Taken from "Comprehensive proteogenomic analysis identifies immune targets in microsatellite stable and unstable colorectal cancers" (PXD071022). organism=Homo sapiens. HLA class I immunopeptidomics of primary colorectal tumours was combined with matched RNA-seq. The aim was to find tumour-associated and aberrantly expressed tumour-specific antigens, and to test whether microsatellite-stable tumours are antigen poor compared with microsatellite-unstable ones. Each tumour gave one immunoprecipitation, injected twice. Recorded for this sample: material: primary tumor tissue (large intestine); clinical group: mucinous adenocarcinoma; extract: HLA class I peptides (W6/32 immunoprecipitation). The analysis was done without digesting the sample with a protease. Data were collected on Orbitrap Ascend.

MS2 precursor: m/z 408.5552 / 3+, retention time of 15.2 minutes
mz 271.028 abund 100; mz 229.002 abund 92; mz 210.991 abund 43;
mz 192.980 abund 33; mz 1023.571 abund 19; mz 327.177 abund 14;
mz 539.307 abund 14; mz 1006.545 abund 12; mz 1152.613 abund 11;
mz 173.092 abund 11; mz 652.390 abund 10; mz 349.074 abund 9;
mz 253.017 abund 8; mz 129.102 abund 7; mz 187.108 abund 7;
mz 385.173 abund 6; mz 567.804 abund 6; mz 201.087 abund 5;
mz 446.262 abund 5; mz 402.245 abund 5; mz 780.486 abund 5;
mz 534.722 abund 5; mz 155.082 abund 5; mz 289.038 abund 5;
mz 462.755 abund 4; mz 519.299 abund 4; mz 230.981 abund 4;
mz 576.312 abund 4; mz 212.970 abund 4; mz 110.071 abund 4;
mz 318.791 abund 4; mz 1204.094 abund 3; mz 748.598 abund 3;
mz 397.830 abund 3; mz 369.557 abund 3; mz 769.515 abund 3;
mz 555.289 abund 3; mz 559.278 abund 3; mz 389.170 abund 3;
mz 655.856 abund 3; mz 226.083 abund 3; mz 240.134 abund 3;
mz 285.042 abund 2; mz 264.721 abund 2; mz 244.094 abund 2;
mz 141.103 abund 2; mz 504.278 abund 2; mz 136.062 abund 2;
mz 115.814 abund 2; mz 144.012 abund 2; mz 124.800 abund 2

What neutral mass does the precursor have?
The calculation (m/z − 1.00728) × 3 returns 1222.644 Da.

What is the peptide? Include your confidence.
{"AENEKLHQRV": "confident"}

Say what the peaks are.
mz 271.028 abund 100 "?"; mz 229.002 abund 92 "?"; mz 210.991 abund 43 "?";
mz 192.980 abund 33 "?"; mz 1023.571 abund 19 "y8"; mz 327.177 abund 14 "?";
mz 539.307 abund 14 "y4"; mz 1006.545 abund 12 "y8-NH3"; mz 1152.613 abund 11 "y9";
mz 173.092 abund 11 "a2"; mz 652.390 abund 10 "y5"; mz 349.074 abund 9 "?";
mz 253.017 abund 8 "?"; mz 129.102 abund 7 "?"; mz 187.108 abund 7 "?";
mz 385.173 abund 6 "?"; mz 567.804 abund 6 "y9-H2O++"; mz 201.087 abund 5 "b2";
mz 446.262 abund 5 "y7-H2O++"; mz 402.245 abund 5 "y3"; mz 780.486 abund 5 "y6";
mz 534.722 abund 5 "?"; mz 155.082 abund 5 "?"; mz 289.038 abund 5 "?";
mz 462.755 abund 4 "?"; mz 519.299 abund 4 "?"; mz 230.981 abund 4 "?";
mz 576.312 abund 4 "?"; mz 212.970 abund 4 "?"; mz 110.071 abund 4 "imm H";
mz 318.791 abund 4 "?"; mz 1204.094 abund 3 "?"; mz 748.598 abund 3 "?";
mz 397.830 abund 3 "?"; mz 369.557 abund 3 "?"; mz 769.515 abund 3 "?";
mz 555.289 abund 3 "?"; mz 559.278 abund 3 "?"; mz 389.170 abund 3 "?";
mz 655.856 abund 3 "?"; mz 226.083 abund 3 "?"; mz 240.134 abund 3 "?";
mz 285.042 abund 2 "?"; mz 264.721 abund 2 "?"; mz 244.094 abund 2 "?";
mz 141.103 abund 2 "?"; mz 504.278 abund 2 "?"; mz 136.062 abund 2 "?";
mz 115.814 abund 2 "?"; mz 144.012 abund 2 "?"; mz 124.800 abund 2 "?"

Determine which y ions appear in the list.
y3, y4, y5, y6, y8 and y9.